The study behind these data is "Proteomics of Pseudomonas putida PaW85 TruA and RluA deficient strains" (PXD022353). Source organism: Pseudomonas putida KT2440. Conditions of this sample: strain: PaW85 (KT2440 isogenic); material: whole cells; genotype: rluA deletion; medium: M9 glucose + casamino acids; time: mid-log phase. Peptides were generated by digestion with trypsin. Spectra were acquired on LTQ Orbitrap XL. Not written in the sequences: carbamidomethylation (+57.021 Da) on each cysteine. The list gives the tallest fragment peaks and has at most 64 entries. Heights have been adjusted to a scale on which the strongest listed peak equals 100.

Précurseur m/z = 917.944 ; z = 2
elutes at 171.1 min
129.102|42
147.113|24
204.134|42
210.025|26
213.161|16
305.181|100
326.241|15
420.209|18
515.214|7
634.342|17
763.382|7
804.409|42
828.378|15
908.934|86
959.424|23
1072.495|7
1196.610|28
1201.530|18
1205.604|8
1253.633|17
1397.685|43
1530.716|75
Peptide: ERNDELAMLETLDTGK
Confidence in the match: 99%
Formula: C75H127N21O30S
Matched intensity: 77%
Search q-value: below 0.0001
Precursor neutral mass: 1833.873 Da
Residues the ladder does not order: E1-D4, E5-A7, T11-L12
Ion assignments: y1 = 147.113, y2 = 204.134, y3 = 305.181, y4 = 420.209, y6 = 634.342, y7 = 763.382, b4 = 515.214, b7 = 828.378, b8 = 959.424, b9 = 1072.495, b10 = 1201.530, b13 = 1530.716, y1-H2O = 129.102, b12-H2O = 1397.685, prec-H2O(2+) = 908.934